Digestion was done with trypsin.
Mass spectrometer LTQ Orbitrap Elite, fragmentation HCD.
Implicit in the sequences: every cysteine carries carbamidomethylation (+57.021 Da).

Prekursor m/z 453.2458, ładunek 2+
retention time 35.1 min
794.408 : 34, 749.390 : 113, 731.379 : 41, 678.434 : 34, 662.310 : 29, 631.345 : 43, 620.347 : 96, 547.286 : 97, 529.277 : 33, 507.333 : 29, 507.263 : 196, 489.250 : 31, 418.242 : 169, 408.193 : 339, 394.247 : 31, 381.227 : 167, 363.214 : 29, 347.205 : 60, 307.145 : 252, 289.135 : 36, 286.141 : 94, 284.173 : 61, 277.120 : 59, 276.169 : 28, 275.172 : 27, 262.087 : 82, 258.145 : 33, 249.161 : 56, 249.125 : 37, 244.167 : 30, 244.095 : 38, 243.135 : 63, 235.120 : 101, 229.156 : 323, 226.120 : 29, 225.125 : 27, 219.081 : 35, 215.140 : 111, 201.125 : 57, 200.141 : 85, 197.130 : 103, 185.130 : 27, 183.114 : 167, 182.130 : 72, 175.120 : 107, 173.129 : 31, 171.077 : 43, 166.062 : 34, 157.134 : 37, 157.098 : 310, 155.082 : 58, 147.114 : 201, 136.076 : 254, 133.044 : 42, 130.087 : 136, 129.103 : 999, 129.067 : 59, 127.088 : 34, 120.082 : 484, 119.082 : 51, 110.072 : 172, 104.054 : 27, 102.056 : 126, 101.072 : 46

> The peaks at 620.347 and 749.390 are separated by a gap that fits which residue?
The residue matching the gap of 129.043 is glutamate (E), residue mass 129.043.

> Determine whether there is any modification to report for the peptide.
No reportable modification.

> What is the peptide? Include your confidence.
GVEIVTCK
Chance of being right: 0.99
Alternative assignments: n/a

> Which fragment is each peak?
129.103  a2
408.193  y3
157.098  b2
307.145  y2
147.114  y1
507.263  y4
183.114  internal VT-H2O
130.087  y1-NH3
102.056  imm. E
749.390  y6
215.140  internal EI-CO
620.347  y5
286.141  b3
262.087  internal TC
243.135  internal EI
201.125  internal VT
133.044  imm. C(cam)
731.379  y6-H2O
289.135  y2-H2O
258.145  a3
489.250  y4-H2O
173.129  internal VT-CO
225.125  internal EI-H2O